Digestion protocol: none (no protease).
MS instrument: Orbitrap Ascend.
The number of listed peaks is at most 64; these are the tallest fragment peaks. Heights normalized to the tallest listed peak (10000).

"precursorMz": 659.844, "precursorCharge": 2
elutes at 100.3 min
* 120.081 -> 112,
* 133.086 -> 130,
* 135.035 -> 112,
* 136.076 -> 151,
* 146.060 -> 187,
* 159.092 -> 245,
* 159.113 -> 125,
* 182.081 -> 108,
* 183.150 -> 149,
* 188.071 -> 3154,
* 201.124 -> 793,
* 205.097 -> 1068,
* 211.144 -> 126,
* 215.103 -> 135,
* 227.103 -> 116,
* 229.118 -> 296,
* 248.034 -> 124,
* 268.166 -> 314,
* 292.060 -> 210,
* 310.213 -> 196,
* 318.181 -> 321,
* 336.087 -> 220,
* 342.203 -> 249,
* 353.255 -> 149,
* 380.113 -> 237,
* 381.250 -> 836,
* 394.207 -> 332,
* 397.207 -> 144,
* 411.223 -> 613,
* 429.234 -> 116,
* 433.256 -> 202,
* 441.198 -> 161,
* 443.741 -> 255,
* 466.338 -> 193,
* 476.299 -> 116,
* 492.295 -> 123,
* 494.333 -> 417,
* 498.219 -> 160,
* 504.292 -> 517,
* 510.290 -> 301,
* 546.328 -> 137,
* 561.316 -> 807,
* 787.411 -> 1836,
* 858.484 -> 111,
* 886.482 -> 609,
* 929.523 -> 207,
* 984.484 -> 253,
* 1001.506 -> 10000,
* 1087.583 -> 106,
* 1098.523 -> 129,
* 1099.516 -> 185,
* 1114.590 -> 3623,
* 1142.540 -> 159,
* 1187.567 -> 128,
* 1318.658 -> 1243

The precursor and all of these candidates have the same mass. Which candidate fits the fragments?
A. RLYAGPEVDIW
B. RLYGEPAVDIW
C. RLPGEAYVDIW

The answer is A.

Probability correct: 99%
Annotated peaks:
  136.076 imm Y
  159.092 imm W
  201.124 internal-EV-28
  205.097 y1
  215.103 internal-VD
  227.103 internal-PE
  229.118 internal-EV
  318.181 y2
  394.207 b7(2+)
  433.256 b3
  441.198 internal-PEVD
  443.741 b8(2+)
  476.299 a4
  504.292 b4
  561.316 b5
  787.411 b7
  858.484 a8
  886.482 b8
  984.484 b9-17
  1001.506 b9
  1114.590 b10